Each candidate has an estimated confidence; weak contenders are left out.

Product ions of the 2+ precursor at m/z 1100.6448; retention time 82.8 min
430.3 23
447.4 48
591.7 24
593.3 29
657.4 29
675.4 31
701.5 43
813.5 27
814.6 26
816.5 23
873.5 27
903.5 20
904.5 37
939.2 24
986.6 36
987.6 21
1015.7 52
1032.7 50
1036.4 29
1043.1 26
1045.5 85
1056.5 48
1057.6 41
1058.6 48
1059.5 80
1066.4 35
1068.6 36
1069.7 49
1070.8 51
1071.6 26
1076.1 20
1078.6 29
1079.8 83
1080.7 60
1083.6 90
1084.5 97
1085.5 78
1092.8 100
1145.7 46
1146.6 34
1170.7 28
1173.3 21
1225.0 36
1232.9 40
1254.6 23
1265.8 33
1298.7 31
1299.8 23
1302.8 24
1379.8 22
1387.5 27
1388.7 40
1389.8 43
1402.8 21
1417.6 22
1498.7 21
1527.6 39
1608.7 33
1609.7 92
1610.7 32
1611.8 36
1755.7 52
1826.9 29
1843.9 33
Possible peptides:
- [+229.1629]-LQTQLNELQAQLSQK[+229.1629]	probable, 90%
Modified residues: a TMT 6/10/11-plex tag on the N-terminus and a TMT 6/10/11-plex tag on K15; Calculated monoisotopic mass: 2199.2629 Da; Matched intensity: 11%; Bonds covered: 4 of 14; Source protein: Nuclear mitotic apparatus protein 1 (Numa1, E9Q7G0); Organism: Mus musculus; Precursor neutral mass: 2199.275 Da
Peak identities: b5+ 813.5; y6+ 903.5; b7+ 1056.5; b7+ 13C 1057.6; y10+ 1387.5; b12+ 1609.7; b12+ 13C 1610.7

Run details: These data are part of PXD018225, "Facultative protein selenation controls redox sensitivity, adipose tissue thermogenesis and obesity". Organism(s): Mus musculus. Digestion was done with trypsin. The measurements used LTQ Orbitrap Velos as the mass spectrometer and CID for fragmentation. The fragment scans are low resolution (about ±0.5 m/z).